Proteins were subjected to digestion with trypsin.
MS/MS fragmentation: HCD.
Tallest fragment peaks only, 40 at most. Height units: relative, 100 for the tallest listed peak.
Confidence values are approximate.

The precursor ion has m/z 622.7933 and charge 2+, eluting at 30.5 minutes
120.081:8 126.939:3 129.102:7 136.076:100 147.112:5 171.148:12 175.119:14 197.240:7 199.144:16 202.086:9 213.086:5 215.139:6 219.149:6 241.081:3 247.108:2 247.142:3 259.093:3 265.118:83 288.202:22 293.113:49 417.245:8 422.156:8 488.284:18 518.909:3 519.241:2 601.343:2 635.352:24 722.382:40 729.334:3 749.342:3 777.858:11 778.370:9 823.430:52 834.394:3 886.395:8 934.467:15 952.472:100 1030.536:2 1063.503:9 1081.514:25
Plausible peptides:
  YEETSFAELR 99%
PTMs: none; Chemical formula: C55H81N13O20; Backbone bonds with an ion: 9 of 9; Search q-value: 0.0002; Neutral mass: 1243.572 Da
What each peak is: 175.119 y1, 288.202 y2, 417.245 y3, 488.284 y4, 635.352 y5, 722.382 y6, 823.430 y7, 952.472 y8, 1081.514 y9, 293.113 b2, 422.156 b3, 934.467 y8-H2O, 1063.503 y9-H2O, 265.118 a2, 241.081 int. EE-H2O, 259.093 int. EE, 120.081 Imm-F, 136.076 Imm-Y